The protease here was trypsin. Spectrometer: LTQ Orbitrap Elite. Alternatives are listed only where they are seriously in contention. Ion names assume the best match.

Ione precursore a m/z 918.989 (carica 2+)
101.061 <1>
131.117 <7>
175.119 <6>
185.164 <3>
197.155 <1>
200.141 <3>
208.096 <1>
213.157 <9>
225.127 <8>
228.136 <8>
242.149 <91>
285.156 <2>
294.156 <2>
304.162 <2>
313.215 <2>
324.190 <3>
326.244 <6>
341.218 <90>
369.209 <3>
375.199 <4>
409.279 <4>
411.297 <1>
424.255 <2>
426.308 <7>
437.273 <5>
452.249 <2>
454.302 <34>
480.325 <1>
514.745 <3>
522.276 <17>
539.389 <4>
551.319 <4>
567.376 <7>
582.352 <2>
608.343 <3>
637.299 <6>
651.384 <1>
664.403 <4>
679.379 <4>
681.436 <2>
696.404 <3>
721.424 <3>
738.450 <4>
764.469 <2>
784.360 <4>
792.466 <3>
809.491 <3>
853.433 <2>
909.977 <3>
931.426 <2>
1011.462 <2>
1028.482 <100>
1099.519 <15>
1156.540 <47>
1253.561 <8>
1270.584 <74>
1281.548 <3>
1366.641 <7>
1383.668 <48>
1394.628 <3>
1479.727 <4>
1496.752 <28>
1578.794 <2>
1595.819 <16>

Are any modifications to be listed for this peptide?
No.

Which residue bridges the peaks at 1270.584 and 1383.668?
Delta = 113.084; match: leucine or isoleucine (L/I) (residue mass 113.084).

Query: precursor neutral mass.
The m/z less the proton mass (1.00728), all multiplied by 2, is 1835.963 Da.

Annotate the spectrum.
y1 at 175.119 | int(QV) at 228.136 | b2 at 242.149 | int(LNG) at 285.156 | y2 at 304.162 | b3-NH3 at 324.190 | int(VLL) at 326.244 | b3 at 341.218 | y3 at 375.199 | a4 at 426.308 | b4-NH3 at 437.273 | b4 at 454.302 | y8 2+ at 514.745 | y5 at 637.299 | b6-NH3 at 664.403 | b7-NH3 at 721.424 | b7 at 738.450 | y6 at 784.360 | b8-NH3 at 792.466 | b8 at 809.491 | y15-H2O 2+ at 853.433 | p-H2O 2+ at 909.977 | y7 at 931.426 | y8-NH3 at 1011.462 | y8 at 1028.482 | y9 at 1099.519 | y10 at 1156.540 | y11-NH3 at 1253.561 | y11 at 1270.584 | y12-NH3 at 1366.641 | y12 at 1383.668 | y13-NH3 at 1479.727 | y13 at 1496.752 | y14-NH3 at 1578.794 | y14 at 1595.819

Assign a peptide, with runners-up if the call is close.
{"IQVLLNGAPFFDFAER": "confident, 99%"}